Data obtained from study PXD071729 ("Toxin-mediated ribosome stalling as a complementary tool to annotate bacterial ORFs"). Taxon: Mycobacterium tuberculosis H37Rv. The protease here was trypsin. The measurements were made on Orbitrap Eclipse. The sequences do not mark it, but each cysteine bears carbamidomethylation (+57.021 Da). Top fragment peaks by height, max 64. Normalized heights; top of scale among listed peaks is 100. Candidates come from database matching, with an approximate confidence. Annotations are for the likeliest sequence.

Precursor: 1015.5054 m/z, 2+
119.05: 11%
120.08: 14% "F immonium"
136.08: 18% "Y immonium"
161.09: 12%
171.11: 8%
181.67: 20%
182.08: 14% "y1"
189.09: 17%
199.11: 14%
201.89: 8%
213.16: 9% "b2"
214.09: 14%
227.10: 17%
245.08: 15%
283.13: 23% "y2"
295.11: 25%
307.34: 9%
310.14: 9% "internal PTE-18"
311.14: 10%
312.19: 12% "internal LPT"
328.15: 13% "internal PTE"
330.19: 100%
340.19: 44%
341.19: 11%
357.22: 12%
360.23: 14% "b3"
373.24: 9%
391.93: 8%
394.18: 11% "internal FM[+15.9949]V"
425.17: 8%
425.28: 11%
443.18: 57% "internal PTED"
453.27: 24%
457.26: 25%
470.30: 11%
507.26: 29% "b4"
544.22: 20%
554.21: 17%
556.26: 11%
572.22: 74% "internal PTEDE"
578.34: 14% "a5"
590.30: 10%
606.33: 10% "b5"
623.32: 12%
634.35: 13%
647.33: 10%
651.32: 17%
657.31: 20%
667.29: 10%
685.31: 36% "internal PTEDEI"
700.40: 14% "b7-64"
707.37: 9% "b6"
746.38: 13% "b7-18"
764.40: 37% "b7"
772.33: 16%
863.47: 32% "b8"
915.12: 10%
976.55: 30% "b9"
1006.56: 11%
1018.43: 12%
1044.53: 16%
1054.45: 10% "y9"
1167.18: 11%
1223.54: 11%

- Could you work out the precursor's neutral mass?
  2028.996 Da. Working: subtract the proton mass 1.00728 from the m/z, then multiply by 2.

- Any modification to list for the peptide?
  Yes, record oxidation on M4.

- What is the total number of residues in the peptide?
  18 residues.

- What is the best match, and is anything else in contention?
  VIFM[+15.9949]VTGVLPTEDEISTY (prob. 99%)

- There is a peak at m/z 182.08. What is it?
  The annotation at m/z 182.08 is y1, which stands for the last residue (Y), charge 1+.